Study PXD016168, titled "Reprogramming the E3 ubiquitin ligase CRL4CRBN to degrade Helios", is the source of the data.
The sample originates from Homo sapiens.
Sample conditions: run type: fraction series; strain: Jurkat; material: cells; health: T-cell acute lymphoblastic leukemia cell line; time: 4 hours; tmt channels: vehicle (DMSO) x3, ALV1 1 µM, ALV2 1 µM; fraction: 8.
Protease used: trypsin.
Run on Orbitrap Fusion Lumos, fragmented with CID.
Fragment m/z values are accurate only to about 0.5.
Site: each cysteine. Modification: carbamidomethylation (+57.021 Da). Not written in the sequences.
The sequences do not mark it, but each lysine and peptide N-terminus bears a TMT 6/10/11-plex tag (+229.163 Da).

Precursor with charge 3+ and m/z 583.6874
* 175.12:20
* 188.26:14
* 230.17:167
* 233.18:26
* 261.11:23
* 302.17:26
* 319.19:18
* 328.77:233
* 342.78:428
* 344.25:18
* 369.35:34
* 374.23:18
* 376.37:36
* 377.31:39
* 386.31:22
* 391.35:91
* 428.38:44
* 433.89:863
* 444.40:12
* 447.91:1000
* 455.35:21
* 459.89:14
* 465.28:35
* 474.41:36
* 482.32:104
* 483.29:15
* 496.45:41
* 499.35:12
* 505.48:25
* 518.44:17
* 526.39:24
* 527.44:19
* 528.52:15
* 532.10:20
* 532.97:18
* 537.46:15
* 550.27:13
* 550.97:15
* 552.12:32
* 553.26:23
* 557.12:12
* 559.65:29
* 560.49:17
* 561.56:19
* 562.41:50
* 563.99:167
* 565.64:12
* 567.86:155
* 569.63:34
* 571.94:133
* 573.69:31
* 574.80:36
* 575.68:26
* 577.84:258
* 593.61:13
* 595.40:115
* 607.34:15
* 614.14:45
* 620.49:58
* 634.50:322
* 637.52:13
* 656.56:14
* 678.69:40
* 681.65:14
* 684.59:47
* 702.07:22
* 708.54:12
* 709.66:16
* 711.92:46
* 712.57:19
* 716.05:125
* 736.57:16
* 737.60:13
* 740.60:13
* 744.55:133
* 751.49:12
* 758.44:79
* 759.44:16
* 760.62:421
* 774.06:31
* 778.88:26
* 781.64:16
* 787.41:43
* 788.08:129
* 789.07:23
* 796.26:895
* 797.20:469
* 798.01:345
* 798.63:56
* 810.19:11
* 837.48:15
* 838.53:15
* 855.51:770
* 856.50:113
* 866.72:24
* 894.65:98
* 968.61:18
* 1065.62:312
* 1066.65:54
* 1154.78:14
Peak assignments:
482.32,y4
595.40,y5 +I
758.44,y6 +Y
855.51,y7 +P
428.38,y7++
1065.62,y9 +PI
711.92,y10++ +K
684.59,b2 +PK
342.78,b2++
391.35,b3++ +P
894.65,b4 +I
447.91,b4++
496.45,b5++ +P
634.50,b7++ +YI
716.05,b8++ +Y
744.55,b9++ +G
788.08,b10++ +S
302.17,y3-NH3
465.28,y4-NH3
866.72,a4
483.29,y4 isotope
759.44,y6 isotope
856.50,y7 isotope
1066.65,y9 isotope
Peptide matches:
* PKPIPYIYGSR (confidence 0.99)
Intensity explained: 43%; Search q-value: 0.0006; Protein's organism: Homo sapiens; Measured neutral mass: 1748.040 Da; Residues the ladder does not order: none